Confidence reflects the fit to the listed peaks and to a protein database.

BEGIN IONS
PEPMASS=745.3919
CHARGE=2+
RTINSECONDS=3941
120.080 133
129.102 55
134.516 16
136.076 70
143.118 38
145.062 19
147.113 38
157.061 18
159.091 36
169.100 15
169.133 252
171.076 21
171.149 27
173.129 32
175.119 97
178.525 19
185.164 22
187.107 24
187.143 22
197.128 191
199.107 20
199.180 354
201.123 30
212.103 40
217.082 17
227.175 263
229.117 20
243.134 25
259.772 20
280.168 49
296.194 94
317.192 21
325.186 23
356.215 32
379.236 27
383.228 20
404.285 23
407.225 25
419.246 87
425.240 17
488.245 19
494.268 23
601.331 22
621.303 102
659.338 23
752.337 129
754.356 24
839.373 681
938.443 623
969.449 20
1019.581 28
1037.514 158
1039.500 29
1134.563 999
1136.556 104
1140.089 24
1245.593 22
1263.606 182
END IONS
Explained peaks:
y1: 175.119
y3: 419.246
y5: 621.303
y6: 752.337
y7: 839.373
y8: 938.443
y9: 1037.514
y10: 1134.563
y11: 1263.606
b2: 227.175
b3: 356.215
y11-H2O: 1245.593
a2: 199.180
internal-PV-CO: 169.133
internal-VS: 187.107
internal-PV: 197.128
internal-LE: 243.134
internal-PVV: 296.194
internal-PVVS: 383.228
internal-EPVV: 425.240
Suggested sequence: LLEPVVSMSDMLR (high)
Chemical formula: C64H112N16O20S2; Theoretical neutral mass: 1488.7680 Da; Mass error: +0.8 ppm; Backbone bonds with an ion: 9 of 12; Protein: Vacuolar protein sorting-associated protein 4B (VPS4B, O75351); Residues: 404-416

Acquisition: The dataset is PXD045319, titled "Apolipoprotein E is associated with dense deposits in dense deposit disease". The sample comes from Homo sapiens. The sample: material: laser-microdissected glomeruli (FFPE kidney biopsy). Digest: trypsin.